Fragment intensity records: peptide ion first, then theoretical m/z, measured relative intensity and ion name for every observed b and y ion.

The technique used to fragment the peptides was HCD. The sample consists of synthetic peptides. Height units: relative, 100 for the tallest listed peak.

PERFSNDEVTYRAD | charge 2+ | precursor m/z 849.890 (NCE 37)
853.405(100)[y_7] 846.374(94)[b_7] 975.417(71)[b_8] 747.852(65)[b_12²⁺]
736.842(58)[y_12²⁺] 1316.575(40)[y_11] 1169.507(39)[y_10] 724.362(37)[y_6]
383.204(28)[b_3] 488.212(28)[b_8²⁺] 1074.485(26)[b_9] 625.294(26)[y_5]
227.103(25)[b_2] 524.246(22)[y_4] 423.691(20)[b_7²⁺] 1175.533(18)[b_10]
361.183(18)[y_3] 968.432(16)[y_8] 783.371(16)[b_13²⁺] 1082.475(14)[y_9]
801.363(10)[y_13²⁺] 537.746(10)[b_9²⁺] 731.347(10)[b_6] 205.082(7)[y_2]
1338.596(6)[b_11] 134.045(6)[y_1] 588.270(5)[b_10²⁺] 530.272(5)[b_4]

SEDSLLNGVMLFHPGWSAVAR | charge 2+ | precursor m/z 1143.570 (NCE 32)
843.447(100)[y_8] 980.506(44)[y_9] 1371.699(42)[y_12] 1127.574(34)[y_10]
1641.832(26)[y_15] 1240.659(23)[y_11] 1527.789(22)[y_14] 1443.694(11)[b_13]
877.962(11)[y_16²⁺] 821.420(11)[y_15²⁺] 419.141(10)[b_4] 1754.916(9)[y_16]
978.020(9)[y_18²⁺] 532.225(8)[b_5] 1470.767(7)[y_13] 503.294(7)[y_5]
332.109(7)[b_3] 746.394(6)[y_7] 764.398(6)[y_14²⁺] 816.373(6)[b_8]
175.119(6)[y_1] 645.309(5)[b_6] 915.442(4)[b_9] 217.082(4)[b_2]
1035.533(4)[y_19²⁺] 686.353(4)[y_12²⁺] 246.156(4)[y_2] 934.504(3)[y_17²⁺]
689.373(3)[y_6] 416.262(2)[y_4] 1046.482(2)[b_10] 345.224(2)[y_3]
1159.566(2)[b_11] 1306.635(2)[b_12] 735.887(2)[y_13²⁺] 620.833(1)[y_11²⁺]
759.352(1)[b_7] 1597.768(1)[b_15]

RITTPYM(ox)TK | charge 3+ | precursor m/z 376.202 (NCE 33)
147.113(100)[y_1] 371.240(87)[b_3] 558.259(75)[y_4] 569.341(70)[b_5]
472.288(59)[b_4] 655.312(58)[y_5] 270.192(57)[b_2] 395.196(55)[y_3]
248.160(51)[y_2] 328.160(48)[y_5²⁺]

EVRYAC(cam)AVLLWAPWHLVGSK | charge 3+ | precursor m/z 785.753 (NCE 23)
923.510(100)[y_8] 531.774(43)[b_9²⁺] 994.547(37)[y_9] 588.316(36)[b_10²⁺]
462.259(36)[y_8²⁺] 1180.626(34)[y_10] 1175.624(32)[b_10] 1062.540(28)[b_9]
681.355(26)[b_11²⁺] 716.874(25)[b_12²⁺] 949.456(25)[b_8] 475.232(24)[b_8²⁺]
497.777(21)[y_9²⁺] 590.817(20)[y_10²⁺] 647.359(15)[y_11²⁺] 291.166(11)[y_3]
1293.710(10)[y_11] 850.388(9)[b_7] 703.901(8)[y_12²⁺] 1033.046(8)[b_17²⁺]
425.697(8)[b_7²⁺] 1432.741(6)[b_12] 1361.703(6)[b_11] 640.378(6)[y_6]
390.235(5)[y_4] 983.511(4)[b_16²⁺] 1406.794(4)[y_12] 503.319(3)[y_5]
926.969(3)[b_15²⁺] 826.457(3)[y_7] 147.113(3)[y_1] 234.145(1)[y_2]
765.400(1)[b_13²⁺] 1105.072(1)[b_19²⁺] 1061.556(1)[b_18²⁺]